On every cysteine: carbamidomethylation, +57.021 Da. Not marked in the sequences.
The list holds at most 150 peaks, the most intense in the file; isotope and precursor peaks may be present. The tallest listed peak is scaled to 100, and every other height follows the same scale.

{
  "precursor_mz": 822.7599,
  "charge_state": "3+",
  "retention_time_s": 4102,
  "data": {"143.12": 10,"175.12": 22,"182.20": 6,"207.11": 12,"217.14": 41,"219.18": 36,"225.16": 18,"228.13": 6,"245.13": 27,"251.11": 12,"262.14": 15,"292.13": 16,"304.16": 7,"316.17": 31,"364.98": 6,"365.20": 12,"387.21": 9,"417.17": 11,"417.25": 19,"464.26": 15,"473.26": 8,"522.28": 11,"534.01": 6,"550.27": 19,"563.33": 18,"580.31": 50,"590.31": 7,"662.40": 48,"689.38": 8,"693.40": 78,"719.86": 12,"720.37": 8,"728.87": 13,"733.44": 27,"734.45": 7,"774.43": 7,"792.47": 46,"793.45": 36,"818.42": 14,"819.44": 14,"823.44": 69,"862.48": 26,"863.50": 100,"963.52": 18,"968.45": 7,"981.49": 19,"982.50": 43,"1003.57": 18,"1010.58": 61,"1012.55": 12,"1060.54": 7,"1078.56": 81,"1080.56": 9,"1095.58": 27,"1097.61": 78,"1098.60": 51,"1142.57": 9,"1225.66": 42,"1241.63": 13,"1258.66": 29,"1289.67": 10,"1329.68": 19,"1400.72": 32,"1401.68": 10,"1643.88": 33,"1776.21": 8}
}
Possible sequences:
1. GAVHVVVAETDYQSFAVLYLER: secure
PTMs: none | Chemical formula: C113H172N28O34 | Precursor error: -0.5 ppm | Share of listed intensity explained: 52% | Cleavages seen: 19 of 21 | Order taken from the database: G1-V3
Assignments:
- y1, 175.12
- y2, 304.16
- y3, 417.25
- y4, 580.31
- y5, 693.40
- y6, 792.47
- y7, 863.50
- y8, 1010.58
- y9, 1097.61
- y10, 1225.66
- b3, 228.13
- b4, 365.20
- b5, 464.26
- b6, 563.33
- b7, 662.40
- b8, 733.44
- b9, 862.48
- b10, 963.52
- b11, 1078.56
- b12, 1241.63
- b14++, 728.87
- y9-NH3, 1080.56
- b10-H2O++, 473.26
- b11-H2O, 1060.54
- b14-H2O++, 719.86
- int. YQ, 292.13
Likely interfering peptide: MLAAYLYEVSQLKD [z=2] - b2 245.13, y2 262.14, b3 316.17, b4 387.21, b5 550.27, y5 590.31, y8 981.49

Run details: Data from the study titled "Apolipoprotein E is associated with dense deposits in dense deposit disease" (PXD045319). Sample origin: Homo sapiens. The sample: material: laser-microdissected glomeruli (FFPE kidney biopsy); clinical group: C3 glomerulonephritis. Proteolysis: trypsin.